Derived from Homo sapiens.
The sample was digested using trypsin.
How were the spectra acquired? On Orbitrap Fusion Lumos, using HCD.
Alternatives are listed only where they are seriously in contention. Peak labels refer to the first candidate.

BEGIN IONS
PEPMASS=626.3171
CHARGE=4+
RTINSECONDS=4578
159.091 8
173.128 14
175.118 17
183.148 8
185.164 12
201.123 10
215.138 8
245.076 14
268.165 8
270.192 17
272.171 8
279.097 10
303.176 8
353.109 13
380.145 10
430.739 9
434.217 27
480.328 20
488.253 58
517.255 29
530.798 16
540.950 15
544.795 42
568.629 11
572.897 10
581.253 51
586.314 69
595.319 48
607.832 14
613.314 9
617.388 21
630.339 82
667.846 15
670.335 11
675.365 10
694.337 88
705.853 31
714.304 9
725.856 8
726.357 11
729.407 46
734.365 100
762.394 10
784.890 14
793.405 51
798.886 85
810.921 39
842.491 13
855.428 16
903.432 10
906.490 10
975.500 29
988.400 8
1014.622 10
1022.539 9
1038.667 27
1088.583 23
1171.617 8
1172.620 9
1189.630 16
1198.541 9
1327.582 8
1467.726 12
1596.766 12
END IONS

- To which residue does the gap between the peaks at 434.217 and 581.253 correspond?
  The spacing comes out at 147.036. That corresponds to methionine (M) with oxidation, residue mass 147.035.

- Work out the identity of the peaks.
  175.118 y1 +R | 303.176 y2 +Q | 434.217 y3 +M | 581.253 y4 +M[Oxidation] | 694.337 y5 +L | 793.405 y6 +V | 906.490 y7 +L | 270.192 b2 +RI | 480.328 b4 +PI | 617.388 b5 +H | 430.739 b7++ +NE | 975.500 b8 +D | 488.253 b8++ | 1088.583 b9 +I | 544.795 b9++ | 1189.630 b10 +T | 595.319 b10++ | 1467.726 b12 +YD | 734.365 b12++ | 1596.766 b13 +E | 798.886 b13++ | 855.428 b14++ +L | 517.255 y4-CH4SO | 630.339 y5-CH4SO | 729.407 y6-CH4SO | 842.491 y7-CH4SO | 1171.617 b10-H2O | 586.314 b10-H2O++ | 667.846 b11-H2O++ | 725.856 b12-NH3++ | 215.138 int(IT) | 245.076 int(ED) | 279.097 int(YD) | 380.145 int(TYD) | 726.357 b12-NH3++ isotope | 1172.620 b10-H2O isotope

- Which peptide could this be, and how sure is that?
  RIPIHNEDITYDELVLM[Oxidation]MQR (fairly confident); RIPIHNEDITYDELVLMM[Oxidation]QR (doubtful)
The doubt is over which residue is modified.

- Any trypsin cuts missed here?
  1, on the C-terminal side of R1.

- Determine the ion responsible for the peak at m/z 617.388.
  m/z 617.388: b5, the first 5 residues (RIPIH), charge 1+.

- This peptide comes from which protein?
  Protein TFG (TFG, Q92734), residues 23 to 42.

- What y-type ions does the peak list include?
  y1, y2, y3, y4, y5, y6 and y7.